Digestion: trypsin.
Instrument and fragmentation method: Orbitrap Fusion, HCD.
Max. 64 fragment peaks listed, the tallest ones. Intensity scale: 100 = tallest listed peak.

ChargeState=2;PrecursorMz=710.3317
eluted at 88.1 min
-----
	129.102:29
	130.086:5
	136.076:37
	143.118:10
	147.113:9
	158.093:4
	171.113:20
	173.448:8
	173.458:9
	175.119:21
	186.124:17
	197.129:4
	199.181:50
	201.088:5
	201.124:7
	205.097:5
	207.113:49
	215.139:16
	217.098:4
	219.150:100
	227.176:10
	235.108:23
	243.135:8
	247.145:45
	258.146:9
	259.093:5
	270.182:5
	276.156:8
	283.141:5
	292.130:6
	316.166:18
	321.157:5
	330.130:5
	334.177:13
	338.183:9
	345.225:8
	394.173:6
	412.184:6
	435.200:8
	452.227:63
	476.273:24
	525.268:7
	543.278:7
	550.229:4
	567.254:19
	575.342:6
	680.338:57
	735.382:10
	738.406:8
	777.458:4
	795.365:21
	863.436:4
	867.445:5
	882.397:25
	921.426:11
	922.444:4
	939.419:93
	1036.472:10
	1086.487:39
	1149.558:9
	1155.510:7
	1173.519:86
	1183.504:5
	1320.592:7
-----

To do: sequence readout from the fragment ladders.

The 2+ precursor ion, m/z 710.3317, has neutral mass 1418.649 Da.

y series, C-terminal end first, starting from the mass of water plus a proton (19.018):
y1 175.119: +156.101 = R
y2 338.183: +163.064 = Y
y3 452.227: +114.044 = N
y4 567.254: +115.027 = D
y5 680.338: +113.084 = L/I
y6 795.365: +115.027 = D
y7 882.397: +87.032 = S
y8 939.419: +57.022 = G
y9 1086.487: +147.068 = F
y10 1173.519: +87.032 = S
y11 1320.592: +147.073 = F
MH+ - last y ion: 99.06 = V

Beginning at a proton (1.007), read the b ions from the N-terminus:
b2 247.145: +246.138 = a gap that fits F + V (order open)
b3 334.177: +87.032 = S

The match is VFSFGSDLDNYR (calculated mass 1418.647 Da). These steps cannot tell L from I.

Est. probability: 99%
Peaks accounted for: 136.076 Imm-Y | 158.093 y1-NH3 | 175.119 y1 | 205.097 internal FG | 207.113 internal FS-CO | 217.098 internal FS-H2O | 219.150 a2 | 235.108 internal FS | 247.145 b2 | 292.130 internal SFG | 316.166 b3-H2O | 321.157 y2-NH3 | 334.177 b3 | 338.183 y2 | 435.200 y3-NH3 | 452.227 y3 | 550.229 y4-NH3 | 567.254 y4 | 680.338 y5 | 795.365 y6 | 882.397 y7 | 939.419 y8 | 1086.487 y9 | 1155.510 y10-H2O | 1173.519 y10 | 1320.592 y11